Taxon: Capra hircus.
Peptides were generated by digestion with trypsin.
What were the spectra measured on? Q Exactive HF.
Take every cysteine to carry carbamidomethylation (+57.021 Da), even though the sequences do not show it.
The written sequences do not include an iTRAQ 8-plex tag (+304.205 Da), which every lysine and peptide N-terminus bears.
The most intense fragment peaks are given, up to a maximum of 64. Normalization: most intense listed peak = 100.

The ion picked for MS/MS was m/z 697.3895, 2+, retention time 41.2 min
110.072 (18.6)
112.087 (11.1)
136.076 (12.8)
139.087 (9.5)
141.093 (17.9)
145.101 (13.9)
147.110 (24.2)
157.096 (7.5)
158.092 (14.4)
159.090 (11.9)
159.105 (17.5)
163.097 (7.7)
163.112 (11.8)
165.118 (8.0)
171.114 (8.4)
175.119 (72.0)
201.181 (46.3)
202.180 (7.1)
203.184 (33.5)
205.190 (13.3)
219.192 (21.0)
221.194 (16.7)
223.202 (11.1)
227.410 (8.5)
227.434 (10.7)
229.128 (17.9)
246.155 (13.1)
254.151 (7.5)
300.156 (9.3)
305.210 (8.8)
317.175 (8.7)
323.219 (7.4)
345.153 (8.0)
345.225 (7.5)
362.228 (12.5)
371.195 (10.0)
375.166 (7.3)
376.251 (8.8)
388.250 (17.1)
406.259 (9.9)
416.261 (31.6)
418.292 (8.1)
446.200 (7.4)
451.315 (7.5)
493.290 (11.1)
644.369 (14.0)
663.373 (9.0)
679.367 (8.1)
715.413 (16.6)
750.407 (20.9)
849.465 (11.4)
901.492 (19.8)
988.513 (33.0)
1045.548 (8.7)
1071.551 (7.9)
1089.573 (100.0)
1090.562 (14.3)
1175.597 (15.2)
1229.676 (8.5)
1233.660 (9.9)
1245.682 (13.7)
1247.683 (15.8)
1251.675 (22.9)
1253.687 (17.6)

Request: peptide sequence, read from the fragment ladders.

The precursor is at m/z 697.3895, its charge is 2+, and its neutral mass is 1392.764 Da.

In the y series, reading runs from the C-terminus and begins at water plus a proton (19.018):
y1 175.119: +156.101 = R
y2 246.155: +71.036 = A
y3 345.225: +99.070 = V
y4 416.261: +71.036 = A
y6 644.369: +228.108 = possibly D + L/I, or E + V, or M + P (order not shown)
y7 715.413: +71.044 = A
y8 901.492: +186.079 = W
y9 988.513: +87.021 = S
What remains between the final y ion and the whole peptide (MH+)? 405.26 = T with the terminal +304.21

b series, read from the N-terminus, beginning at a proton (1.007):
b1 406.259: +405.252 = T with the terminal +304.21
b2 493.290: +87.031 = S
b3 679.367: +186.077 = W
b4 750.407: +71.040 = A
b5 849.465: +99.058 = V

Across the two ladders, b 849.465 to the complement of y 416.261: 129.05 = E

TSWAVEAVAR matches; calculated mass 1392.767 Da.

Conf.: firm, 99%
Fragment ions: y1+ (175.119) | y9+ (988.513) | y4+ (416.261) | b4+ (750.407) | y8+ (901.492) | y2-NH3+ (229.128) | y7+ (715.413) | y1-NH3+ (158.092) | y6+ (644.369) | y2+ (246.155) | imm. W (159.090) | b5+ (849.465) | b2+ (493.290) | imm. R-NH3 (112.087) | b1+ (406.259) | int(AVE) (300.156) | cleaved tag (305.210) | b3+ (679.367) | int(SWA) (345.153) | y3+ (345.225)